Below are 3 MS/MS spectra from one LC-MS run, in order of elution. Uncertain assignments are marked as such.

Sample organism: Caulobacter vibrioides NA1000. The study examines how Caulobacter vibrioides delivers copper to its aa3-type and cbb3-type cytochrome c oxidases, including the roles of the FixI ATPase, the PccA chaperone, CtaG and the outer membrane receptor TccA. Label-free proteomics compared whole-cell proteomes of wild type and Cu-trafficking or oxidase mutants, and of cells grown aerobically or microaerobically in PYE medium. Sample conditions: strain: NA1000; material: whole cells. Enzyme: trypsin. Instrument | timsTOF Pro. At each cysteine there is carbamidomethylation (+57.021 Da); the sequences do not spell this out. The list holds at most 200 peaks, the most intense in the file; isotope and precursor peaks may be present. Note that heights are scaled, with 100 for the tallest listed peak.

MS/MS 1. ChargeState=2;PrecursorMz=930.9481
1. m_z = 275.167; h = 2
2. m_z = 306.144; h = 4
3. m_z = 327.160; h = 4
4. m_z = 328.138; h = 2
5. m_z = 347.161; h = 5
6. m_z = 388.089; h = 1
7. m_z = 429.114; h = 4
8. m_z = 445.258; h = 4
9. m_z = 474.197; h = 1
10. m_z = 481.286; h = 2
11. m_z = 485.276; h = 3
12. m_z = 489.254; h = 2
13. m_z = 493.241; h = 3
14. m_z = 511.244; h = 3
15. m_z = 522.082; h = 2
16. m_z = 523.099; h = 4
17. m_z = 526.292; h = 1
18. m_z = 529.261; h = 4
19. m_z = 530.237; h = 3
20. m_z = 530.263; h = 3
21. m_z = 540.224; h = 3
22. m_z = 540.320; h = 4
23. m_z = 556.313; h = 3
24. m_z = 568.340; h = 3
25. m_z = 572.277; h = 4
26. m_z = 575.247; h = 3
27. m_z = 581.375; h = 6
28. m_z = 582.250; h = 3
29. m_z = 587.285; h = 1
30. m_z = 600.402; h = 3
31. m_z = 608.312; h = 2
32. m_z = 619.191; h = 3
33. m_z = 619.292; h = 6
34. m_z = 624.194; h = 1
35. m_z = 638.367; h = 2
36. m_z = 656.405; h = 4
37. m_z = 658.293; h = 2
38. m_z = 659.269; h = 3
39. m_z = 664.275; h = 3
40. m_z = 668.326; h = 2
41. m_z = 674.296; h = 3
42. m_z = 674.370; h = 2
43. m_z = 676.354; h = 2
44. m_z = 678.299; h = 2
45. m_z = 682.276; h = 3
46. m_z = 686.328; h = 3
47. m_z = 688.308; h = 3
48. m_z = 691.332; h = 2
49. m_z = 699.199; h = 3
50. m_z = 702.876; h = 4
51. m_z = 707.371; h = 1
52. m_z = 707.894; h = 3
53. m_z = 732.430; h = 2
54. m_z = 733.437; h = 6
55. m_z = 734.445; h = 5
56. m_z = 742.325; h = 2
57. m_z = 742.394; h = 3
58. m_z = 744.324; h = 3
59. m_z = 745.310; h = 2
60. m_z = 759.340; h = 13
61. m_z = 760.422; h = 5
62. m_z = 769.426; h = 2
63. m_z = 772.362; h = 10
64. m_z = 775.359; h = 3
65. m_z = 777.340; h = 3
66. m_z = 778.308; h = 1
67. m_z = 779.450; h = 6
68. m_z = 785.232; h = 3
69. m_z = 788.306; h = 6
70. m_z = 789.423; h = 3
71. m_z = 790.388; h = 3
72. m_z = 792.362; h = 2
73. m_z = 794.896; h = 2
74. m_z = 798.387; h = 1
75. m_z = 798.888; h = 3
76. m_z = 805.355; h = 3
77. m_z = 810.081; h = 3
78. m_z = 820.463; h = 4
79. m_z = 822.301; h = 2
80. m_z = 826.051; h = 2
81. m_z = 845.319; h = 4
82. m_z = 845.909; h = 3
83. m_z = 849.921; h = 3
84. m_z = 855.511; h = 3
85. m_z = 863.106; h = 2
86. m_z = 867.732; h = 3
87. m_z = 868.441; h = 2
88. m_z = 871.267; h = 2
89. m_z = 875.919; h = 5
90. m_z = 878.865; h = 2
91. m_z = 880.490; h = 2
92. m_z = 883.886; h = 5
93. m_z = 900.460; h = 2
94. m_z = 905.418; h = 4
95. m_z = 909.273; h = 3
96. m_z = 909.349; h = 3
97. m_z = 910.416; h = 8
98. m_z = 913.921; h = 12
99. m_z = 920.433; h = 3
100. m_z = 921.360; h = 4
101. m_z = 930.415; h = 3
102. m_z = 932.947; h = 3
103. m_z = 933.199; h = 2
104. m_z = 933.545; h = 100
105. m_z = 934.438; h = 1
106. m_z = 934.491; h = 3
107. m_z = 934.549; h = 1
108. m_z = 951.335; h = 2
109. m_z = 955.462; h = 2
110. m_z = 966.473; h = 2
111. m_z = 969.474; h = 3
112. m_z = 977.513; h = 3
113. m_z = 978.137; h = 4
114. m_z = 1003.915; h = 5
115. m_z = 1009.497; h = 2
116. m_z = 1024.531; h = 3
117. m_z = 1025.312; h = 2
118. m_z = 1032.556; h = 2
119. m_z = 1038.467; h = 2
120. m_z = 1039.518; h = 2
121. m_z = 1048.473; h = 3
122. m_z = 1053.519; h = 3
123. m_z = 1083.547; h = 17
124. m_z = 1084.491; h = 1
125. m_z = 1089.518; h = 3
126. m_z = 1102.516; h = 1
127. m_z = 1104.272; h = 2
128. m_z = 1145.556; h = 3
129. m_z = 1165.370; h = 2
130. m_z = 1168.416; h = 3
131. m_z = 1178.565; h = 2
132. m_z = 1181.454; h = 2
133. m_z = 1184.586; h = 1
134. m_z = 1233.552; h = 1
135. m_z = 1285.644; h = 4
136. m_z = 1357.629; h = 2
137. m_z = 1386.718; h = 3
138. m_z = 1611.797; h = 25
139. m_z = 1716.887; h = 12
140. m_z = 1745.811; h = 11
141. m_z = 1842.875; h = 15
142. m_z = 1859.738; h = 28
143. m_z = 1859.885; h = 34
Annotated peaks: 445.258 -> y4, 772.362 -> y7, 1083.547 -> y10, 1184.586 -> y11, 1285.644 -> y12, 1386.718 -> y13, 1611.797 -> y15, 474.197 -> b4, 575.247 -> b5, 777.340 -> b7, 328.138 -> b3-H2O, 658.293 -> b6-H2O, 659.269 -> b6-NH3, 759.340 -> b7-H2O, 969.474 -> b9-H2O, 1024.531 -> b10-CH4SO, 1859.885 -> precursor
First choice: M[Oxidation]TPQTTTPLTPDDAAQR at M+1 [medium, 65%]
Measured neutral mass: 1859.882 Da (M+1 peak)

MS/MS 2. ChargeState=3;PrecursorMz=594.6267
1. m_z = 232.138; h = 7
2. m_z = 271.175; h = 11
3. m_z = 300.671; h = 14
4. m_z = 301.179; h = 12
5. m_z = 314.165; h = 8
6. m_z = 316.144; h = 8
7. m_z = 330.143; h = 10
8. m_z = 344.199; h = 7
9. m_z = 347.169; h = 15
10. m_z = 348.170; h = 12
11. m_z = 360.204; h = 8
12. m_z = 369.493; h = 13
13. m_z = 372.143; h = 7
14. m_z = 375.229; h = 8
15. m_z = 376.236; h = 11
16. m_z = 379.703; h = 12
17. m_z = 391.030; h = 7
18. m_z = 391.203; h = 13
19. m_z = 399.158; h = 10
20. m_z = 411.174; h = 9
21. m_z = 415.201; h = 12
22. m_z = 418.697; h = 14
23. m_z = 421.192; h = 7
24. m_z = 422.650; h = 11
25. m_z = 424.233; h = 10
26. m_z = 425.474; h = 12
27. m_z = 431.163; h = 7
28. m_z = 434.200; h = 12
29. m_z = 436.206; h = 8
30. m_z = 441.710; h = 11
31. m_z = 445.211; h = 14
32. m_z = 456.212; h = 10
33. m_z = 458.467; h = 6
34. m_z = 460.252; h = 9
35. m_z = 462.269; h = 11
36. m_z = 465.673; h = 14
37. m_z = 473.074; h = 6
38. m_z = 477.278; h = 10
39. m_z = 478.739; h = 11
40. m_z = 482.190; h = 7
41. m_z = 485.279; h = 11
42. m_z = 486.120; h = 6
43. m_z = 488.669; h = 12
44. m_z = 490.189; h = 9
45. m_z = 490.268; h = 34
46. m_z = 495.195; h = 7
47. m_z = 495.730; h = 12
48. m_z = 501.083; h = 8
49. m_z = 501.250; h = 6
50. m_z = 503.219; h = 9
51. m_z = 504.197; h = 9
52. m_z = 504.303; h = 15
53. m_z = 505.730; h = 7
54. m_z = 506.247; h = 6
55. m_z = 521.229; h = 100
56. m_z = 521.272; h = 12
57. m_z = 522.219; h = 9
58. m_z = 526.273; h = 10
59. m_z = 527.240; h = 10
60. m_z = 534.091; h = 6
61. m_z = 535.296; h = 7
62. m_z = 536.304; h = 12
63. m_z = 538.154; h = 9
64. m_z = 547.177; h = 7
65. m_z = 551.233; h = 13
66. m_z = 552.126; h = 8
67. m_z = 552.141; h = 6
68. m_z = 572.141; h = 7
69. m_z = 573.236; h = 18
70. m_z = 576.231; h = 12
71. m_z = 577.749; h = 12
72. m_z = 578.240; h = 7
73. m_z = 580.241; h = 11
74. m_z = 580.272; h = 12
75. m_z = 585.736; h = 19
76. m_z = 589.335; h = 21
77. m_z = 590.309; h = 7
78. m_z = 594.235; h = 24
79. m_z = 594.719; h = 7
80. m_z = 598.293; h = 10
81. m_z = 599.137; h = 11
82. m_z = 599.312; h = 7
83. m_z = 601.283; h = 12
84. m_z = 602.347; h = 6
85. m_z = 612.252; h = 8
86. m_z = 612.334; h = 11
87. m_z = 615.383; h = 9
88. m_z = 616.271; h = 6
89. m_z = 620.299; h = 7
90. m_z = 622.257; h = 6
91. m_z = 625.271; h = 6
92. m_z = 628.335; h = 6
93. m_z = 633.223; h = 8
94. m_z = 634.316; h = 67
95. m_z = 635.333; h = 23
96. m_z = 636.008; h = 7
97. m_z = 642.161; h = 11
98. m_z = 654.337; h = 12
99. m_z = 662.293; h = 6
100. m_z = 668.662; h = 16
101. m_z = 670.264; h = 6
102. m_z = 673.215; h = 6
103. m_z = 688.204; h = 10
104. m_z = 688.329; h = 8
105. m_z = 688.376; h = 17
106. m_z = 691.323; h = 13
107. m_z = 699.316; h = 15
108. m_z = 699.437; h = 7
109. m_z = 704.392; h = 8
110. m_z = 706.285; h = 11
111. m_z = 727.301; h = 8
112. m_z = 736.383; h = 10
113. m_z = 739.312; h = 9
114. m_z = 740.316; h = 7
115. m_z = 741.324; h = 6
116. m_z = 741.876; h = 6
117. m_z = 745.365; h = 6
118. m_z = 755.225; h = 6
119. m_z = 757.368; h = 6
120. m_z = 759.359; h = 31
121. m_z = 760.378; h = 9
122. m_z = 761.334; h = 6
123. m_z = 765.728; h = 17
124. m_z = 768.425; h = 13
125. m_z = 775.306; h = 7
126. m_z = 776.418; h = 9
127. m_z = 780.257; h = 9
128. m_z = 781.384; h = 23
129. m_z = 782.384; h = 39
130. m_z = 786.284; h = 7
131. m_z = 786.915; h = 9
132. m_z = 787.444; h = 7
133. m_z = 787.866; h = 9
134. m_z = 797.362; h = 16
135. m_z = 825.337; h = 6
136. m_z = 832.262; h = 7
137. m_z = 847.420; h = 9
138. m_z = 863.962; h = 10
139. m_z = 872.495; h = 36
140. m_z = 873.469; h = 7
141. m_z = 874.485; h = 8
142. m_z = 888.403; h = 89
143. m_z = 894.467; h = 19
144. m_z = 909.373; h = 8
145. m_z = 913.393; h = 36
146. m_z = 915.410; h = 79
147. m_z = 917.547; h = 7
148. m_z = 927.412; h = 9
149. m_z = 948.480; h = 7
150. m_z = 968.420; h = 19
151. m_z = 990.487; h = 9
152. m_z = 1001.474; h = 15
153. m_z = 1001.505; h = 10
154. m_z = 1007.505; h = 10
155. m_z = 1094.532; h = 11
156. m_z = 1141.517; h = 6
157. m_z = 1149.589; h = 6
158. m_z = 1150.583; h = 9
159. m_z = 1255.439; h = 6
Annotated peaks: 232.138 -> y2, 347.169 -> y3, 434.200 -> y4, 521.229 -> y5, 634.316 -> y6, 781.384 -> y7, 391.203 -> y7(2+), 894.467 -> y8, 1094.532 -> y10, 688.329 -> b6, 759.359 -> b7, 888.403 -> b8, 1001.474 -> b9, 501.250 -> b9(2+), 330.143 -> y3-NH3, 503.219 -> y5-H2O, 504.197 -> y5-NH3
First choice: SDRSELAELFLSSN[Deamidated]GR [fairly high, 85%]
Formula: C74H120N22O29
Bonds covered: 9 of 15
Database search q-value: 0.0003
Organism: Caulobacter vibrioides
Measured neutral mass: 1780.858 Da
Order taken from the database: S1-L6, G15-R16

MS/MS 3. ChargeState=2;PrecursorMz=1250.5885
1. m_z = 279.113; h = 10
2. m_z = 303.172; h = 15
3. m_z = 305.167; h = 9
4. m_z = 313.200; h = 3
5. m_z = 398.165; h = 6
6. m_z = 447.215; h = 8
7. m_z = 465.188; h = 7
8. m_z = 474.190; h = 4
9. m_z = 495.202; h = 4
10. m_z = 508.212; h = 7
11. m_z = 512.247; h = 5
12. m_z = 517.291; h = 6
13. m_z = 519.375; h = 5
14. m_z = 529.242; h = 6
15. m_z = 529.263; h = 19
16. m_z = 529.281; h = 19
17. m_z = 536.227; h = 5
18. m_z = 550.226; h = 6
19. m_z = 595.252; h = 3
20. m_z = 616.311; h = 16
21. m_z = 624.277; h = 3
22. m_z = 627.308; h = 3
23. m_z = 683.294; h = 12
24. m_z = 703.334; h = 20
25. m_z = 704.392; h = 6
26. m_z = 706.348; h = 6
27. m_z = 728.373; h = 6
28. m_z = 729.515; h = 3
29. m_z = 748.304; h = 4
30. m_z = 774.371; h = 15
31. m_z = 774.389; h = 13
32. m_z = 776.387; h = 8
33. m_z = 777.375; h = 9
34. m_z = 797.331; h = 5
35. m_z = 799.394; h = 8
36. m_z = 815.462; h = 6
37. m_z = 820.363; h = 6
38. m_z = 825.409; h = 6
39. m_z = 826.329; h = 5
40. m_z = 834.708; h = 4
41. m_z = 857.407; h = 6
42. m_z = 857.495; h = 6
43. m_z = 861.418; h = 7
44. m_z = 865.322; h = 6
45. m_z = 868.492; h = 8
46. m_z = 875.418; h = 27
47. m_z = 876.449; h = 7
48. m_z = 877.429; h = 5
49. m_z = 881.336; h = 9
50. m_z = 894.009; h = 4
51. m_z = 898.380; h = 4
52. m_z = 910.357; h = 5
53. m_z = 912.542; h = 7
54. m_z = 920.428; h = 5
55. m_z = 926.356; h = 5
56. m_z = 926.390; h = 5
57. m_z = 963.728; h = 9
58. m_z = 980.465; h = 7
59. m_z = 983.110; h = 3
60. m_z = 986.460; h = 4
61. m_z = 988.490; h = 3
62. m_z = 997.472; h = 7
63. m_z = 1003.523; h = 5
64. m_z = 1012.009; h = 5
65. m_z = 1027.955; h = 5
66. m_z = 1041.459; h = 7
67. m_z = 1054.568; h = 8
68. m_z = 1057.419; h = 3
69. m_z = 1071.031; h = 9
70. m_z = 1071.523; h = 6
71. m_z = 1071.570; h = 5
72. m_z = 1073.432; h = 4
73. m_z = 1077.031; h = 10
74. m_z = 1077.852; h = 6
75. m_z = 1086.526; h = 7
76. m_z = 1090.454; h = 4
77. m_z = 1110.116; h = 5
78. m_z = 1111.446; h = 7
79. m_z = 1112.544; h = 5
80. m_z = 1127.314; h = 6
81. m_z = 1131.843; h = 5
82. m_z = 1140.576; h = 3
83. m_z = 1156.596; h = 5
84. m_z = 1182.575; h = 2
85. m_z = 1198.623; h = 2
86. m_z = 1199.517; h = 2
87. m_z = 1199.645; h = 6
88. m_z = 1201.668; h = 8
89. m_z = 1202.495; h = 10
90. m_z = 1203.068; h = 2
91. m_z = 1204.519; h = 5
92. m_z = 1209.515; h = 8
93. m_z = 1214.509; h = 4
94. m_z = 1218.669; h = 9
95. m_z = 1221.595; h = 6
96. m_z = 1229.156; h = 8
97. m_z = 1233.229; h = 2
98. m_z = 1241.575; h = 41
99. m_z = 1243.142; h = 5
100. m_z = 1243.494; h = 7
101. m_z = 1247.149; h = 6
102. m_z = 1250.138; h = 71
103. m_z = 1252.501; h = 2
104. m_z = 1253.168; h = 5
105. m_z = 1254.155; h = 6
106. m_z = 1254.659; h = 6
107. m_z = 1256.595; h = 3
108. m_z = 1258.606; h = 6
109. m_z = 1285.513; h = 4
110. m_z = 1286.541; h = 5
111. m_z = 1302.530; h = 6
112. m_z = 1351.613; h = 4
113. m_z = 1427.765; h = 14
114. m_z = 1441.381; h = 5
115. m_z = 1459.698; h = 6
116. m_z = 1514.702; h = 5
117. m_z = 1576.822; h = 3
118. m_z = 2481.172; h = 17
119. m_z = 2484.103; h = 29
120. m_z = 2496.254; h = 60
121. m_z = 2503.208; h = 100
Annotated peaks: 303.172 -> y3, 529.281 -> y5, 616.311 -> y6, 703.334 -> y7, 774.371 -> y8, 875.418 -> y9, 988.490 -> y10, 1198.623 -> y12, 1427.765 -> y14, 279.113 -> b2, 536.227 -> b5, 683.294 -> b6, 797.331 -> b7, 926.356 -> b8, 1073.432 -> b9, 1302.530 -> b11, 512.247 -> y5-NH3, 857.407 -> y9-H2O, 1285.513 -> b11-NH3, 1241.575 -> precursor-H2O(2+)
First choice: MFAQ[Deamidated]GFNEFQTPILTASSPEGAR [low, 55%] or MFAQGFN[Deamidated]EFQTPILTASSPEGAR [low, 45%]
Organism: Caulobacter vibrioides
Measured neutral mass: 2499.162 Da